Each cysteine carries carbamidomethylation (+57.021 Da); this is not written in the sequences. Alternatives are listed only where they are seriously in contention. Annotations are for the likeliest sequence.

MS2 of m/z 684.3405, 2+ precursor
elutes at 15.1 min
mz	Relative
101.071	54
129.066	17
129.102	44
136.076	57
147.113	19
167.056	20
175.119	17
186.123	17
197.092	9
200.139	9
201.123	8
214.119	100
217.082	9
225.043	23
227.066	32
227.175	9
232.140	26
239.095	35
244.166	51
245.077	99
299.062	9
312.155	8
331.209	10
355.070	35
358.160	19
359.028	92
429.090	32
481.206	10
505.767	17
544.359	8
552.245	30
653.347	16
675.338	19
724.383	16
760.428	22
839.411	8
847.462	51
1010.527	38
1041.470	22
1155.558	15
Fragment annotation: 175.119 is y1 +R | 232.140 is y2 +G | 331.209 is y3 +V | 653.347 is y6 +ANH | 724.383 is y7 +A | 839.411 is y8 +D | 1041.470 is y10 +SD | 214.119 is b2 +VN | 197.092 is b2-NH3 | 186.123 is a2
Top hit: VNLSDDAANHVGR
Confidence: 98%
Other candidates: none close
Molecular formula: C55H90N20O21
Monoisotopic mass: 1366.6589 Da
Mass error: +5.5 ppm
Share of listed intensity explained: 21%
Bonds covered: 8 of 12
Protein: Ribosomal RNA small subunit methyltransferase E (VSAL_I0549, B6EMV5)
Location: 18-30
Neutral mass: 1366.666 Da
Order not fixed by the main ion series: V1-N2, S4-D5, A8-H10
Another precursor seems to contribute: EDIYSSEQIRK (2+), giving 147.113 is y1 | 245.077 is b2 | 358.160 is b3 | 544.359 is y4 | 760.428 is y6 | 847.462 is y7 | 1010.527 is y8

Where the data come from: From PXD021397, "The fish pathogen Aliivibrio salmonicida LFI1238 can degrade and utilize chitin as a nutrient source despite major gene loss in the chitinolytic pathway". organism=Aliivibrio salmonicida LFI1238. Cleavage enzyme: trypsin. The instrument in this experiment was Q Exactive; ions were fragmented by HCD.